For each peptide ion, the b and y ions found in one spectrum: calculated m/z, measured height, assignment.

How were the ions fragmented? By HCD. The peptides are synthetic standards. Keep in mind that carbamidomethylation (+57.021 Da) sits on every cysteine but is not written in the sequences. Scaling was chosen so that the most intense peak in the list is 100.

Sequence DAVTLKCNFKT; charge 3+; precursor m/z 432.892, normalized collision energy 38
120.066/68% (y1)
187.071/100% (b2)
248.160/35% (y2)
286.140/9% (b3)
395.229/8% (y3)
399.202/14% (y6(2+))
455.744/19% (y7(2+))
506.268/12% (y8(2+))
509.272/9% (y4)
669.302/25% (y5)
797.397/41% (y6)
910.482/10% (y7)

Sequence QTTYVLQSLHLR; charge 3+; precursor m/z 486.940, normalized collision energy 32
175.119/18% (y1)
213.135/10% (y3(2+))
230.114/8% (b2)
269.677/4% (y4(2+))
288.203/19% (y2)
313.193/9% (y5(2+))
331.161/1% (b3)
377.222/14% (y6(2+))
425.262/43% (y3)
433.764/43% (y7(2+))
483.298/26% (y8(2+))
494.225/2% (b4)
538.346/23% (y4)
564.830/10% (y9(2+))
593.293/3% (b5)
615.354/5% (y10(2+))
625.378/100% (y5)
665.878/1% (y11(2+))
706.377/1% (b6)
753.437/66% (y6)
866.521/39% (y7)
965.589/11% (y8)
1128.652/2% (y9)

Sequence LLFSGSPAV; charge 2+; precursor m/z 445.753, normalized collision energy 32
118.086/48% (y1)
189.123/16% (y2)
286.176/100% (y3)
373.208/52% (y4)
518.297/11% (b5)
605.329/27% (b6)
702.382/5% (b7)
773.419/19% (b8)

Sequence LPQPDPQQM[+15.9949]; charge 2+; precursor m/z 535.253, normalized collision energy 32
166.053/100% (y1)
211.144/4% (b2)
294.112/11% (y2)
339.203/13% (b3)
422.170/3% (y3)
519.223/7% (y4)
551.282/42% (b5)
648.335/4% (b6)
776.394/21% (b7)
904.452/8% (b8)

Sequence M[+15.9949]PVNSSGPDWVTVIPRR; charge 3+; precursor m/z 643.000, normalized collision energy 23
175.119/10% (y1)
245.095/20% (b2)
344.164/27% (b3)
371.240/7% (y6(2+))
420.774/3% (y7(2+))
428.273/6% (y3)
458.207/7% (b4)
513.814/23% (y8(2+))
545.239/6% (b5)
619.854/20% (y10(2+))
648.365/45% (y11(2+))
691.881/38% (y12(2+))
735.397/42% (y13(2+))
792.418/100% (y14(2+))
841.952/40% (y15(2+))
890.479/21% (y16(2+))
901.372/6% (b9)

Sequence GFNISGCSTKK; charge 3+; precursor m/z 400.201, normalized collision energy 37
147.113/34% (y1)
205.097/22% (b2)
275.208/29% (y2)
312.163/8% (y5(2+))
319.140/6% (b3)
340.673/8% (y6(2+))
376.255/18% (y3)
384.189/11% (y7(2+))
463.287/32% (y4)
623.318/17% (y5)
680.340/43% (y6)
767.372/100% (y7)

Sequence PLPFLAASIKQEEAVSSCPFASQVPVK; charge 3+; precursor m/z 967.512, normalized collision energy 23
147.113/9% (y1)
211.144/25% (b2)
343.234/65% (y3)
442.302/7% (y4)
455.265/9% (b4)
486.779/24% (y9(2+))
566.795/15% (y10(2+))
568.349/11% (b5)
570.361/3% (y5)
639.386/12% (b6)
653.827/6% (y12(2+))
657.393/13% (y6)
710.424/13% (b7)
712.893/7% (b13(2+))
728.430/9% (y7)
748.411/22% (b14(2+))
797.946/16% (b15(2+))
841.462/10% (b16(2+))
875.499/7% (y8)
964.993/6% (b18(2+))
972.551/100% (y9)
1131.575/6% (y21(2+))
1132.582/27% (y10)
1167.094/7% (y22(2+))
1219.614/19% (y11)
1306.646/33% (y12)
1328.178/3% (b25(2+))
1345.697/8% (y25(2+))
1405.714/5% (y13)
1495.816/5% (b14)
1594.884/8% (b15)

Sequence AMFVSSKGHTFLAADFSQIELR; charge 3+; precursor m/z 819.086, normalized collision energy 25
175.119/11% (y1)
203.085/42% (b2)
288.203/24% (y2)
350.153/59% (b3)
417.246/8% (y3)
449.222/17% (b4)
523.758/23% (b10(2+))
530.330/13% (y4)
597.292/24% (b11(2+))
653.834/32% (b12(2+))
658.388/20% (y5)
689.353/41% (b13(2+))
724.871/16% (b14(2+))
745.420/54% (y6)
782.385/38% (b15(2+))
808.402/10% (b8)
855.919/26% (b16(2+))
892.489/68% (y7)
960.502/16% (y17(2+))
963.464/9% (b18(2+))
1004.018/62% (y18(2+))
1007.516/81% (y8)
1053.553/38% (y19(2+))
1078.553/100% (y9)
1127.087/63% (y20(2+))
1149.590/85% (y10)
1262.674/26% (y11)

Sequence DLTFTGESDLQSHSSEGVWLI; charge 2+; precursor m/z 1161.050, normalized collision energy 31
229.118/73% (b2)
245.186/40% (y2)
330.166/100% (b3)
431.265/36% (y3)
578.282/27% (b5)
764.346/17% (b7)
896.387/35% (b17(2+))
922.937/17% (y17(2+))
1095.503/23% (b20(2+))
1114.553/21% (y10)
1518.671/15% (b14)
1557.754/14% (y14)
1605.703/16% (b15)
1734.745/20% (b16)
1743.818/36% (y16)
1791.767/43% (b17)
1844.866/18% (y17)
1890.835/80% (b18)

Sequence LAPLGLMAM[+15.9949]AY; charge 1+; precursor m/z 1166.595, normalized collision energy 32
282.181/16% (b3)
400.154/29% (y3)
452.287/45% (b5)
565.371/65% (b6)
602.231/19% (y5)
696.411/54% (b7)
767.448/41% (b8)
914.484/34% (b9)
982.474/100% (y9)

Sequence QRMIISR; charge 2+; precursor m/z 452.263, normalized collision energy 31
175.119/100% (y1)
262.151/27% (y2)
285.167/17% (b2)
375.235/39% (y3)
388.234/17% (y6(2+))
488.319/42% (y4)
529.292/36% (b4)
619.360/79% (y5)
642.376/37% (b5)
729.408/30% (b6)